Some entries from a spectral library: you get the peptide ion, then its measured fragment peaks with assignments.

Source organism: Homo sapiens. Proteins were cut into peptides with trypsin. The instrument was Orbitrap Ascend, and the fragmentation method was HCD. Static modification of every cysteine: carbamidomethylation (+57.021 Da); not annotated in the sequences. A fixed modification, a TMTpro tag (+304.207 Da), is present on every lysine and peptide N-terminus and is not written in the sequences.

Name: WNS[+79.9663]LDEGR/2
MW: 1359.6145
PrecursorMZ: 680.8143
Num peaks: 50
158.092 37 y1-NH3
175.119 55 y1
215.114 16 y2-NH3
230.170 20
232.140 119 y2
288.203 21
305.214 19 cleaved tag
326.146 13
343.172 22 y3-H2O
361.183 184 y3
380.227 13
441.173 14
463.298 17 a1
476.210 19 y4
491.294 37 b1
581.849 24
589.294 36 y5
605.337 22 b2
622.820 59
623.312 12
630.839 15
631.825 999 parent-H3PO4++
640.831 174
647.998 11
658.315 15 y6-H3PO4
674.358 38 b3-H3PO4
772.358 33 y7-H3PO4
787.443 21 b4-H3PO4
902.469 85 b5-H3PO4
920.481 22
958.436 16
1000.447 21 b5
1030.469 11
1031.512 40 b6-H3PO4
1033.479 21
1083.487 11
1084.484 23
1088.507 15
1090.503 23
1100.510 46
1101.506 127
1105.516 97
1107.524 113
1108.524 121
1119.519 14
1120.514 18
1123.522 11
1125.532 14
1126.534 20
1129.492 11 b6
How sure: 0.99

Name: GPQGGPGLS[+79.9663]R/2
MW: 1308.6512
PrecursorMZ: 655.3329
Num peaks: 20
175.119 14 y1
362.236 21 b1
587.347 12 b3
597.339 23
597.831 18
606.344 999 parent-H3PO4++
615.350 70
625.343 10 y7-H3PO4
701.389 24 b5
850.451 19 y9-H3PO4
855.464 10 b7
907.472 14
982.516 14
1049.548 23
1050.544 59
1051.543 83
1054.553 43
1055.558 54
1056.563 80
1057.561 84
How sure: 0.99

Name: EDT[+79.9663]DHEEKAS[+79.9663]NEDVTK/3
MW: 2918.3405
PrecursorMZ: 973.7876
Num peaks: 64
230.170 105
232.177 25
233.179 29
305.214 60 cleaved tag
388.288 45
434.257 60 b1
451.320 99 y1
549.284 130 b2
552.368 100 y2
632.321 82 b3-H3PO4
651.436 135 y3
747.349 122 b4-H3PO4
765.358 56
766.463 64 y4
787.900 34 b8-H3PO4++
791.458 32 y9-H3PO4++
823.421 30 b9-H3PO4++
836.888 25 b8++
845.325 75 b4
855.979 23 y10-H3PO4++
856.482 26 y10-H3PO4++ isotope
857.929 26
884.407 30 b5-H3PO4
895.505 34 y5
902.470 64
902.800 157
908.469 488
908.803 999
914.473 144
914.807 272
920.505 22 y11-H3PO4++
921.002 30 y11-H3PO4++ isotope
935.125 60
935.459 116
941.129 345 parent-H3PO4+++
941.463 669 parent-H3PO4+++ isotope
947.132 31
947.466 65
989.033 96 y12-H3PO4++
1009.549 53 y6
1013.448 33 b6-H3PO4
1036.985 55
1038.018 27 y12++
1046.544 25 y13-H3PO4++
1047.049 43 y13-H3PO4++ isotope
1078.573 51 y7-H3PO4
1085.973 24 b13-H3PO4++
1088.062 27
1088.562 50
1137.055 30 y14-H3PO4++
1142.490 33 b7-H3PO4
1146.068 22
1149.607 68 y8-H3PO4
1246.621 18
1247.619 26
1273.128 45
1281.139 23
1281.638 92
1282.135 157
1290.641 30
1296.134 28
1324.620 22
1330.627 36
1333.127 46
How sure: 0.99

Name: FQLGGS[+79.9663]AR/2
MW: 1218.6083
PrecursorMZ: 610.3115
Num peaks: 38
158.092 11 y1-NH3
175.119 58 y1
230.170 15
246.156 41 y2
272.171 35
305.214 12 cleaved tag
429.219 13 y5-H3PO4
451.320 15
452.283 23 b1
498.339 27
542.303 10 y6-H3PO4
546.317 20
546.357 11
552.319 17
552.809 13
561.322 999 parent-H3PO4++
570.328 69
577.669 12
580.341 26 b2
638.398 19
670.363 10 y7-H3PO4
693.426 20 b3
725.430 44
750.448 11 b4
778.388 15
780.393 11
781.397 15
817.433 12
823.406 20
876.489 25 b6-H3PO4
892.475 14
943.475 13
947.522 13 b7-H3PO4
949.495 11
959.504 31
960.501 97
964.510 93
966.518 82
How sure: 0.99

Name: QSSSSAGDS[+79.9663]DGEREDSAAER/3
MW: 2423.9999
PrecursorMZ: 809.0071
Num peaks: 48
158.092 16 y1-NH3
175.119 109 y1
230.170 12
433.273 37 b1
467.222 25 y8++
520.305 11 b2
533.267 96 y5
560.254 206 y10++
587.241 16
594.765 16
607.337 14 b3
608.763 10 y11-H2O++
609.261 12 y11-NH3++
617.768 36 y11++
648.294 18 y6
652.278 40 y12-H3PO4++
694.367 12 b4
701.273 11 y12++
728.316 10
760.310 16 y7-NH3
766.679 13
770.344 46
776.347 499 parent-H3PO4+++
776.681 999 parent-H3PO4+++ isotope
777.336 23 y7
781.400 17 b5
782.351 32
782.685 62
852.437 17 b6
897.888 36 b15-H3PO4++
904.869 10
909.460 12 b7
945.389 18
947.885 17 y19-H3PO4++
948.384 21 y19-H3PO4++ isotope
1012.438 15 b18-H3PO4++
1024.485 33 b8
1049.433 10
1049.937 15
1074.940 19
1076.955 28 b19-H3PO4++
1077.458 51 b19-H3PO4++ isotope
1083.451 41
1083.949 91
1093.505 13 b9-H3PO4
1102.479 14 y10-NH3
1119.501 40 y10
1208.533 57 b10-H3PO4
How sure: 0.99